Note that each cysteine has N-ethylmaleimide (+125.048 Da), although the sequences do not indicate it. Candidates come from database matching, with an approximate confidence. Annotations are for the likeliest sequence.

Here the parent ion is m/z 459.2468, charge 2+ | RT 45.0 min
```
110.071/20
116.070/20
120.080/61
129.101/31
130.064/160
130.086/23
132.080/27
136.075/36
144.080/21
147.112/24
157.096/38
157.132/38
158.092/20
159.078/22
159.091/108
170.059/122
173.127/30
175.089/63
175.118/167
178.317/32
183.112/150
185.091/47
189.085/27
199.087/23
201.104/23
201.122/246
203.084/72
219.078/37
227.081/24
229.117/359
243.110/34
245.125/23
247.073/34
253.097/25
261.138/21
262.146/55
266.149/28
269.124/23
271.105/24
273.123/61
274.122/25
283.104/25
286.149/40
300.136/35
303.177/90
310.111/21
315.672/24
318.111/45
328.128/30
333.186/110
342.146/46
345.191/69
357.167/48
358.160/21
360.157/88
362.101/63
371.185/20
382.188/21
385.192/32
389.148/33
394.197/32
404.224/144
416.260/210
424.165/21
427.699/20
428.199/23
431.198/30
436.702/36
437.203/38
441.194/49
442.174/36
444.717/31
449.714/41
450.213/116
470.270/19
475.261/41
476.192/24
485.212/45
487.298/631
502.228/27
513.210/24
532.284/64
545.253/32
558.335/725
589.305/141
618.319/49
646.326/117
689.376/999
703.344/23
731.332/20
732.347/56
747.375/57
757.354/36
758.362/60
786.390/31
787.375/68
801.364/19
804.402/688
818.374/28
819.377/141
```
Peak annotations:
m/z 158.092: y1-NH3
m/z 175.089: int(MA-CO)
m/z 175.118: y1
m/z 201.122: a2
m/z 203.084: int(MA)
m/z 219.078: int(DM-CO)
m/z 229.117: b2
m/z 247.073: int(DM)
m/z 274.122: int(MAA)
m/z 286.149: y2-NH3
m/z 303.177: y2
m/z 318.111: int(DMA)
m/z 342.146: b3-H2O
m/z 345.191: y6^2
m/z 360.157: b3
m/z 389.148: int(DMAA)
m/z 416.260: y3
m/z 431.198: b4
m/z 470.270: y4-NH3
m/z 487.298: y4
m/z 502.228: b5
m/z 558.335: y5
m/z 689.376: y6
m/z 786.390: y7-H2O
m/z 787.375: y7-NH3
m/z 804.402: y7
Proposed sequence: LDMAALQR
Reliability: very strong
PTMs: none | Matched intensity: 59% | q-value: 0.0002 | Order taken from the database: none

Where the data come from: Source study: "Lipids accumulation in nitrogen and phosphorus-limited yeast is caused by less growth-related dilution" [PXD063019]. Organisms in this study: Yarrowia lipolytica and Rhodotorula toruloides. Sample conditions: strain: IFO0880; material: cells; method: label-free data-dependent acquisition, Orbitrap Fusion Lumos. Peptides were produced with trypsin as the protease. Peptides were fragmented with HCD.